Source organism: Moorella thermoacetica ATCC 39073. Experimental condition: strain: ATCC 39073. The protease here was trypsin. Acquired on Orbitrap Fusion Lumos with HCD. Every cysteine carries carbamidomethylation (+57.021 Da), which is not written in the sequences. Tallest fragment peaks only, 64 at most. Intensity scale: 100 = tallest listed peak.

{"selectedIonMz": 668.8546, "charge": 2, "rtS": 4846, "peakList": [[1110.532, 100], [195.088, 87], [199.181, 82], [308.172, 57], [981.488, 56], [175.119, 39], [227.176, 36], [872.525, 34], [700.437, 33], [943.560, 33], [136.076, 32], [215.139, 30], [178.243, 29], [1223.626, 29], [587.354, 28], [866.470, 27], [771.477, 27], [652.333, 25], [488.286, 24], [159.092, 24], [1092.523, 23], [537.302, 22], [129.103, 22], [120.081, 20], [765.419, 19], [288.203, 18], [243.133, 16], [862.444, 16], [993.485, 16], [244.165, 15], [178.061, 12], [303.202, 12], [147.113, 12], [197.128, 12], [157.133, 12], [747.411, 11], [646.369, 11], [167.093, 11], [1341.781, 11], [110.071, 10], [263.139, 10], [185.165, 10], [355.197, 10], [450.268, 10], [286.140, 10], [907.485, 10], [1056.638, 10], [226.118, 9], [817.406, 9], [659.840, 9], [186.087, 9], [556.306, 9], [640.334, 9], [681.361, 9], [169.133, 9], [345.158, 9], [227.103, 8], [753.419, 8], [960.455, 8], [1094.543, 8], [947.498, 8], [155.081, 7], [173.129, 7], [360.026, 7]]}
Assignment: ILEDTLDSFGVK
P(correct): 99%
Molecular formula: C60H97N13O21
Calculated mass: 1335.6922 Da
Explained intensity: 38%
Precursor neutral mass: 1335.695 Da
Order not shown by the fragments: G10-V11
Interpreted peaks:
1110.532 → y10
199.181 → a2
981.488 → y9
227.176 → b2
1223.626 → y11
866.470 → y8
652.333 → y6
1092.523 → y10-H2O
537.302 → y5
129.103 → y1-H2O
120.081 → F immonium
765.419 → y7
303.202 → y3
147.113 → y1
747.411 → y7-H2O
450.268 → y4
659.840 → prec-H2O^2
Probably mixed in: GHIPEKDGILATALVAELR (3+), giving y1 175.119, b2 195.088, y2 288.203, b3 308.172, y4 488.286, y5 587.354, y6 700.437, y7 771.477, y8 872.525, y9 943.560, b9 947.498, y10 1056.638, y13 1341.781